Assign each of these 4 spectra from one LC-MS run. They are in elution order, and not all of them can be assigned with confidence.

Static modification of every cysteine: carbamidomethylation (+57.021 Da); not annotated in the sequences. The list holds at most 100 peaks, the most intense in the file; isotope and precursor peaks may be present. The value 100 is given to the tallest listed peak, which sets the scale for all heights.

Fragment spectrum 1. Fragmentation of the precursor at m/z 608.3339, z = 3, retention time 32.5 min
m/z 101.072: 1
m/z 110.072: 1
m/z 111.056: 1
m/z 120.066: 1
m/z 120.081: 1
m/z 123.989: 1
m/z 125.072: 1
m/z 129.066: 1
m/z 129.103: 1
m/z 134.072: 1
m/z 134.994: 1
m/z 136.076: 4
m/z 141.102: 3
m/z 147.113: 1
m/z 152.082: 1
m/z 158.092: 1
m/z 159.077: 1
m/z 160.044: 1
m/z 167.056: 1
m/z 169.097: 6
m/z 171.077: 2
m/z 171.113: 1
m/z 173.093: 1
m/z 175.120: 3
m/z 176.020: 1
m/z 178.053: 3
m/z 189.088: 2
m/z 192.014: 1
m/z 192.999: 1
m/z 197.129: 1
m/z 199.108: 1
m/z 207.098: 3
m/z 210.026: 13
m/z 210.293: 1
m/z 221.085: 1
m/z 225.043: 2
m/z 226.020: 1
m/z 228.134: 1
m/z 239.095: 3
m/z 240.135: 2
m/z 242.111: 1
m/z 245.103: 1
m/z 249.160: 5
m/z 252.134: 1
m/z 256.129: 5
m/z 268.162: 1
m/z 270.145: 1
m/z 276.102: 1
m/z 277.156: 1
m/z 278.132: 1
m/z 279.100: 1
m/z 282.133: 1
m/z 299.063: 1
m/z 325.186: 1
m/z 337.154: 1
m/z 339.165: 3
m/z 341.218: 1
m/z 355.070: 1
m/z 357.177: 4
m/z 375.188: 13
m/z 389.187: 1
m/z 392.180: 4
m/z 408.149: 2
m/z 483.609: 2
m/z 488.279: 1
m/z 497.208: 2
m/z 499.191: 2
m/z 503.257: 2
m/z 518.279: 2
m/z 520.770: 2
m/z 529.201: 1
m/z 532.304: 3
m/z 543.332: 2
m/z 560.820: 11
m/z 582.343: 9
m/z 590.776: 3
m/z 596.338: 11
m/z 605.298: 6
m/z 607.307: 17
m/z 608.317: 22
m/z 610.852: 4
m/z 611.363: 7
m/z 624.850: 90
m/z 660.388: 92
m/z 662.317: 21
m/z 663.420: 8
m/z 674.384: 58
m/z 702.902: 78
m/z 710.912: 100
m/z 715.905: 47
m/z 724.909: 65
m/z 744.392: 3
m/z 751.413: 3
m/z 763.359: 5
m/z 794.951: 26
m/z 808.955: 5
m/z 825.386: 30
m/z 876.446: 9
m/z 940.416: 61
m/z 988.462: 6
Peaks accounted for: 120.066 -> y1; 207.098 -> y2; 278.132 -> y3; 375.188 -> y4; 171.113 -> b2; 532.304 -> b11++; 560.820 -> b12++; 596.338 -> b13++; 624.850 -> b14++; 674.384 -> b15++; 724.909 -> b16++; 808.955 -> b18++; 189.088 -> y2-H2O; 357.177 -> y4-H2O; 488.279 -> b10-NH3++; 715.905 -> b16-H2O++; 228.134 -> int AGV; 240.135 -> int PAA; 252.134 -> int TPA-H2O; 256.129 -> int PAS; 270.145 -> int TPA; 101.072 -> imm Q
Best hit: GLRQRPAAAAAGAGVTPAST (0.90)

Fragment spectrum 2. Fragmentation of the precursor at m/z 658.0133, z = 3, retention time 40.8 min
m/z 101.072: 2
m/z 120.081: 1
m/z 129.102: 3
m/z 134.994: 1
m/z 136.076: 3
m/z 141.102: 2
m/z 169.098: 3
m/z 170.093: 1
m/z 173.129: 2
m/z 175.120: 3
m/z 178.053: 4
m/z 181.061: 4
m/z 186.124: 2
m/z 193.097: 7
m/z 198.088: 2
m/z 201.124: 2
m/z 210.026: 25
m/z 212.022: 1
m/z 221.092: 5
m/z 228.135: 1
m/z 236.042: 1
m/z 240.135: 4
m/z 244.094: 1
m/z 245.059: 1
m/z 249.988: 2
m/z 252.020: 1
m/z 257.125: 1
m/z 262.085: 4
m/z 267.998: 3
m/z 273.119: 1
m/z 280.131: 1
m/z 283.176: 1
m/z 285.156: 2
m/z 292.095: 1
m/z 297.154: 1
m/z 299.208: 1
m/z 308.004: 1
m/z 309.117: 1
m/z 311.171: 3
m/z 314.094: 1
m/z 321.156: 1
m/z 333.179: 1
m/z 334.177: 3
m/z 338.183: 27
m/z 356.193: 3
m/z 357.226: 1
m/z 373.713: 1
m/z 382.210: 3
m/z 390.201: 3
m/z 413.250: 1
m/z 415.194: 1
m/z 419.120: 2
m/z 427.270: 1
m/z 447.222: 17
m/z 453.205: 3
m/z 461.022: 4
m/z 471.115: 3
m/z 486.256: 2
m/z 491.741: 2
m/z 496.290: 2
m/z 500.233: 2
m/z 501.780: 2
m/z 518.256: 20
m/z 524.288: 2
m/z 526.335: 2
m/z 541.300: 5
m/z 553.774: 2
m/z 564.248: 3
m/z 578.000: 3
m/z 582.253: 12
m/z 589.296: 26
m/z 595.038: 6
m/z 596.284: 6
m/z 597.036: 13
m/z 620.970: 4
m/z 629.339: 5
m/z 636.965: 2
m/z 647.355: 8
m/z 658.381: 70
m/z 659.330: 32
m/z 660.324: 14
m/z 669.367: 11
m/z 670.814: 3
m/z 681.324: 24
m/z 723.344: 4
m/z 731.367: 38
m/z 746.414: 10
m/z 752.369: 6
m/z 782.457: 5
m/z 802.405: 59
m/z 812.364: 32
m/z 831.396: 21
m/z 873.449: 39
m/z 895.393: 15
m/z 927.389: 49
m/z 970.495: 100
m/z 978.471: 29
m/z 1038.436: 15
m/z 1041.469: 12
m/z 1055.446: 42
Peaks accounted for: 333.179 -> y3; 390.201 -> y4; 447.222 -> y5; 518.256 -> y6; 589.296 -> y7; 660.324 -> y8; 731.367 -> y9; 802.405 -> y10; 873.449 -> y11; 970.495 -> y12; 221.092 -> b2; 334.177 -> b3; 647.355 -> b6; 746.414 -> b7; 373.713 -> b7++; 501.780 -> b9++; 129.102 -> y1-H2O; 629.339 -> b6-H2O; 541.300 -> b10-H2O++; 193.097 -> a2; 141.102 -> int PA-CO; 169.098 -> int PA; 186.124 -> int GK; 228.135 -> int QV; 240.135 -> int PAA; 244.094 -> int GGE; 257.125 -> int QQ; 285.156 -> int AAAA; 297.154 -> int QPA; 299.208 -> int LGK; 311.171 -> int PAAA; 356.193 -> int QVQ; 382.210 -> int PAAAA; 413.250 -> int GKQV; 427.270 -> int LGKQ; 101.072 -> imm Q; 136.076 -> imm Y
Best hit: GYLGKQVQQPAAAAAAGGGEK (0.99)

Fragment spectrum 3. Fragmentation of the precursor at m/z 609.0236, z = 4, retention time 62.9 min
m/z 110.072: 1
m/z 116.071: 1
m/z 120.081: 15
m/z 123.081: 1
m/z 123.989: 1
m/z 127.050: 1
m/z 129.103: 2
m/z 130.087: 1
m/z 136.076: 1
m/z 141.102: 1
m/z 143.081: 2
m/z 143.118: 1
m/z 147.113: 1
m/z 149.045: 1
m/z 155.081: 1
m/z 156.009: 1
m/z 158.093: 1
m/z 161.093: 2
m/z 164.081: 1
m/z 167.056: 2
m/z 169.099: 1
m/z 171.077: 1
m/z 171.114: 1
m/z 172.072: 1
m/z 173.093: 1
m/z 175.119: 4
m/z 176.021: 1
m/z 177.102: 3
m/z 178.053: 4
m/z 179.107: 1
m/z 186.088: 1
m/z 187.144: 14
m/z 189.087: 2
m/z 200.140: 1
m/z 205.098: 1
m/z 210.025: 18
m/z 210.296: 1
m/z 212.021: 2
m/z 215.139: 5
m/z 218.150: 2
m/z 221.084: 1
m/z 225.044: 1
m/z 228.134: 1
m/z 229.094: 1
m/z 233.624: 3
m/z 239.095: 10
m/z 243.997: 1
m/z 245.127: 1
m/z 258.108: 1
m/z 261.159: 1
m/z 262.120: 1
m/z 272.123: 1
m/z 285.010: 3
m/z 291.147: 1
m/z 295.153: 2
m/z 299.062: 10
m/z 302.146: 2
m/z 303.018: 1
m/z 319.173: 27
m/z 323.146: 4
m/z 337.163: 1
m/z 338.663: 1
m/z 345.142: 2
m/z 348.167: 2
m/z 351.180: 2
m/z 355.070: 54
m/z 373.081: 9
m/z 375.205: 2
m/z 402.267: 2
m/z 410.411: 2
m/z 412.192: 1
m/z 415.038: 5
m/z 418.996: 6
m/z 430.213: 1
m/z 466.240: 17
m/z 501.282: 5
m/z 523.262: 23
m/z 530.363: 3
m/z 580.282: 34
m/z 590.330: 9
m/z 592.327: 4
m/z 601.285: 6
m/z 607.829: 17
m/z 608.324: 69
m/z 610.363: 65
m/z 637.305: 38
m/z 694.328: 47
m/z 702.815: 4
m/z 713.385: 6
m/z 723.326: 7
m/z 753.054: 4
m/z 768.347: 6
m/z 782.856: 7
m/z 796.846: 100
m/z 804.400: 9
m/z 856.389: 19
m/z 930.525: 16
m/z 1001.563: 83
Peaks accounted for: 175.119 -> y1; 319.173 -> y3; 466.240 -> y4; 233.624 -> y4++; 523.262 -> y5; 580.282 -> y6; 637.305 -> y7; 694.328 -> y8; 189.087 -> b2; 768.347 -> b16++; 796.846 -> b17++; 158.093 -> y1-NH3; 245.127 -> y2-NH3; 302.146 -> y3-NH3; 338.663 -> y8-H2O++; 412.192 -> y9-H2O++; 171.077 -> b2-H2O; 258.108 -> b3-H2O; 345.142 -> b4-H2O; 161.093 -> a2; 172.072 -> int GGG; 177.102 -> int GF-CO; 205.098 -> int GF; 229.094 -> int GGGG; 262.120 -> int GGF; 110.072 -> imm H; 120.081 -> imm F
Best hit: STSSFSCLSRHGGGGGGFGGGGFGSR (0.90)

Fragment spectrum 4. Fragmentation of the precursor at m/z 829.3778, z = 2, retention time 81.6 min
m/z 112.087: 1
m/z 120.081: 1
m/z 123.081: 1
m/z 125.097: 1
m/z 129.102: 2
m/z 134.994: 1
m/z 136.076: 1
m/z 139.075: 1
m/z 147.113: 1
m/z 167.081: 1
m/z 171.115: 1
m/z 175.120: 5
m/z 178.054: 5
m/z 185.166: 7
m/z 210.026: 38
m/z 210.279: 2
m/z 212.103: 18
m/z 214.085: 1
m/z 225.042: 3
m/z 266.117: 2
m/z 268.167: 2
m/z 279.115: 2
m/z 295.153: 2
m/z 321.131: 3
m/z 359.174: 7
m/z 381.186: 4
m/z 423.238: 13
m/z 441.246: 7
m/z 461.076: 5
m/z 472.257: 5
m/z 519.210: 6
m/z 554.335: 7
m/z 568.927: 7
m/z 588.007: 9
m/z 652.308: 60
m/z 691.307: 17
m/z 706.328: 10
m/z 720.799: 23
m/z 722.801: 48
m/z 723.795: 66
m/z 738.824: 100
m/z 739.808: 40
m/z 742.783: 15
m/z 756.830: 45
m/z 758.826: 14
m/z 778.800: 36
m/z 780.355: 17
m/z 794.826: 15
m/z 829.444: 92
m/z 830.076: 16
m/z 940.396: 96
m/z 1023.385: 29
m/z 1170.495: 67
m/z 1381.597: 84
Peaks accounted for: 175.120 -> y1; 423.238 -> y3; 652.308 -> y6; 940.396 -> y8; 1381.597 -> y12-CH4SO; 185.166 -> a2; 359.174 -> int PNF; 472.257 -> int IPNF; 112.087 -> imm R-NH3; 120.081 -> imm F
Best hit: VIPNFM[Oxidation]CQGGDFTR (0.70) / something else (0.30)

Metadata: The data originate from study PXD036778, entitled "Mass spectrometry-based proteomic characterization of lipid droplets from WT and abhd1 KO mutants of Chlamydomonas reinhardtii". The sample was taken from Chlamydomonas reinhardtii. The sample: material: isolated lipid droplets; treatment: nitrogen starvation; genotype: abhd1-2 knockout. Cleaved with trypsin. Mass spectrometer used: Q Exactive HF.